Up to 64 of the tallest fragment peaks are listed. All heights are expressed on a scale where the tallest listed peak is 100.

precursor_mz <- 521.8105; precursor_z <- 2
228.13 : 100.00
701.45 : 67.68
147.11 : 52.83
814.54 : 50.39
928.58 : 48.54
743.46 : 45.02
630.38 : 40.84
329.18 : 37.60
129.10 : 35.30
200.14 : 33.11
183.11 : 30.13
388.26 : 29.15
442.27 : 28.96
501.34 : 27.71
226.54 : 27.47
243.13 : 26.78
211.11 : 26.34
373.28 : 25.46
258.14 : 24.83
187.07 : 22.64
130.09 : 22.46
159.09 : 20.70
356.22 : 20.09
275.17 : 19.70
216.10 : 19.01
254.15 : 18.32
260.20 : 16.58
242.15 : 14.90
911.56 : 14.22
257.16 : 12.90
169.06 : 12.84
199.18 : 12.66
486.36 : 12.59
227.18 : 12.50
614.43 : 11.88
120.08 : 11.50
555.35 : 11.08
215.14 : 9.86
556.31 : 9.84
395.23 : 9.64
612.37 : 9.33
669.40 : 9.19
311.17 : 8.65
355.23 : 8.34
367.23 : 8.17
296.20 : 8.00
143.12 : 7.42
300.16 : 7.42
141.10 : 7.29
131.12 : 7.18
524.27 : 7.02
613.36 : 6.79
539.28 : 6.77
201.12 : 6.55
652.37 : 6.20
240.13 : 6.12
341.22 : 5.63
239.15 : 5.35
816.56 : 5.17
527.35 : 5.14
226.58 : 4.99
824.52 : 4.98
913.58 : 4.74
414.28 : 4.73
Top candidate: EGILEILQK (confident)
PTMs: none | Calculated monoisotopic mass: 1041.6070 Da | Intensity explained: 33% | Cleavages seen: 7 of 8 | Precursor neutral mass: 1041.606 Da
Ions assigned: y1 147.11; y6 743.46; y5 630.38; y1-H2O 129.10; y3 388.26; y4 501.34; y2-NH3 258.14; b2 187.07; y1-NH3 130.09; int. ILE 356.22; y2 275.17; y2-H2O 257.16; b2-H2O 169.06; b4-H2O 395.23; y5-H2O 612.37; int. ILQ 355.23; b3 300.16; b5-H2O 524.27
Further peaks fit a co-eluting peptide: INISQILLK, charge 2, m/z 521.34; its peaks: b2 228.13; y2 260.20; b3 341.22; y3 373.28; y4 486.36; b5 556.31; y5 614.43; b6 669.40; y6 701.45; y7 814.54; y8 928.58

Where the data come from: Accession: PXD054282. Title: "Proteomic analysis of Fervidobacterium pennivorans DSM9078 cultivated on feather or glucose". organism=Fervidobacterium pennivorans DSM 9078. Cleaved with trypsin. Instrument | Orbitrap Exploris 480.